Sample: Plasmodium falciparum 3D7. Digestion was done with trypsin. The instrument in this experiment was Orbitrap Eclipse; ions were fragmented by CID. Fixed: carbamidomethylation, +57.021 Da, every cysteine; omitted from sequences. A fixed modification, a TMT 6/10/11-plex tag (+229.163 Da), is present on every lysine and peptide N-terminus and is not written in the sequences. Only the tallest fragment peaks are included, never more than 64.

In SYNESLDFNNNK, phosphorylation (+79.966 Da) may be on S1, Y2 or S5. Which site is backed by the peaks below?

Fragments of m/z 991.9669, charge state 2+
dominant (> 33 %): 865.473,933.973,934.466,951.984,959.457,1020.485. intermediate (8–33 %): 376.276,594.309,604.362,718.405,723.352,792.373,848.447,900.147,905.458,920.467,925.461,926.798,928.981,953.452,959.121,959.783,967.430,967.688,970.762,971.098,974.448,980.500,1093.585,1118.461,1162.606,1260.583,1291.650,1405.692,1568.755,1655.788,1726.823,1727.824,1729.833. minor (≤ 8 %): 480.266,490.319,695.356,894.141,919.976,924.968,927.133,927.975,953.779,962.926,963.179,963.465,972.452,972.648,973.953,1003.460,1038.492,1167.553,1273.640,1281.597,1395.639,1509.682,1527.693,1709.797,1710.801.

The peptide is SYNES[Phospho]LDFNNNK, with the modification on S5. Ion evidence (b3 at 594.309, b4 at 723.352 and y8 at 1260.583) fits S5, not Y2. Putting the modification on S5 matches b3 at 594.309, b4 at 723.352 and y8 at 1260.583; putting it on S1 does not.

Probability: 0.99
Fragment assignments:
376.28	y1
480.27	b2
490.32	y2
594.31	b3
604.36	y3
695.36	a4
718.41	y4
723.35	b4
792.37	b5-H3PO4
848.45	y5-NH3
865.47	y5
905.46	b6-H3PO4
963.47	y6-NH3
980.50	y6
1020.49	b7-H3PO4
1093.59	y7
1118.46	b7
1162.61	y8-H3PO4
1167.55	b8-H3PO4
1260.58	y8
1281.60	b9-H3PO4
1291.65	y9-H3PO4
1395.64	b10-H3PO4
1405.69	y10-H3PO4
1509.68	b11-H3PO4
1568.76	y11-H3PO4